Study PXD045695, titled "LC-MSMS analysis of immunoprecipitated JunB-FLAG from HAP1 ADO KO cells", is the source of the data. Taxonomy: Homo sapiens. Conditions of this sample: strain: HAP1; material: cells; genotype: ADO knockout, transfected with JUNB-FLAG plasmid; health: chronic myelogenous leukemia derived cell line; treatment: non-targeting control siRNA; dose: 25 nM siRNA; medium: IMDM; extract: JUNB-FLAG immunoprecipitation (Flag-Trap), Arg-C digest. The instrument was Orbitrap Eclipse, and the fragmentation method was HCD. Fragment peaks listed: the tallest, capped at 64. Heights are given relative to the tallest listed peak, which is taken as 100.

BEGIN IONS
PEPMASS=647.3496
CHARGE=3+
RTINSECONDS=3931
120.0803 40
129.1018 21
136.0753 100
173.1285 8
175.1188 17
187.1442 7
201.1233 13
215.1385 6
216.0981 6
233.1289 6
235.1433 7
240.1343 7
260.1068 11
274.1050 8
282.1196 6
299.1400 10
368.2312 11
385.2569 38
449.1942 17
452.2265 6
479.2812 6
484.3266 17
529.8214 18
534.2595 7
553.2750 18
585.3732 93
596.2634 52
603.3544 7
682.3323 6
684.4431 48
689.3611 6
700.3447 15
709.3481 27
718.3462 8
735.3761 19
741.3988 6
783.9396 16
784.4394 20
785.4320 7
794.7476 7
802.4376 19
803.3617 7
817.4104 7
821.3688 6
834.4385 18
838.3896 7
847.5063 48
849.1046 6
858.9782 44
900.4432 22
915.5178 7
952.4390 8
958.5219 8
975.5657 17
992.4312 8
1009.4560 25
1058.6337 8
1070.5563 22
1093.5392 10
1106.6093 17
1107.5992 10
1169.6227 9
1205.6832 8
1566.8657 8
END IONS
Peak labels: 136.0753 imm. Y, 173.1285 a2, 175.1188 y1, 201.1233 b2, 216.0981 internal-TN, 240.1343 b3-H2O, 260.1068 internal-MQ, 368.2312 y3-NH3, 385.2569 y3, 479.2812 y8-H2O++, 484.3266 y4, 585.3732 y5, 684.4431 y6, 718.3462 b7-NH3, 735.3761 b7, 817.4104 b8-NH3, 834.4385 b8, 847.5063 y7, 975.5657 y8, 1093.5392 b10, 1106.6093 y9, 1205.6832 y10
Putative peptide: VTGVTNYVMQYVTVPLR (99%)
PTMs: none
Chemical formula: C88H142N22O25S
Precursor error: +1.7 ppm
Matched intensity: 48%
Bonds covered: 10 of 16
Measured neutral mass: 1939.027 Da
Stretches of unproven order: V1-T2, G3-Y7, P15-L16
Likely co-fragmented peptide: TGDFLGETIGNELFNC[Carbamidomethyl]R [z=3] - 274.1050 b3, 449.1942 y3, 534.2595 b5, 596.2634 y4, 709.3481 y5, 821.3688 b8, 838.3896 y6, 952.4390 y7, 1009.4560 y8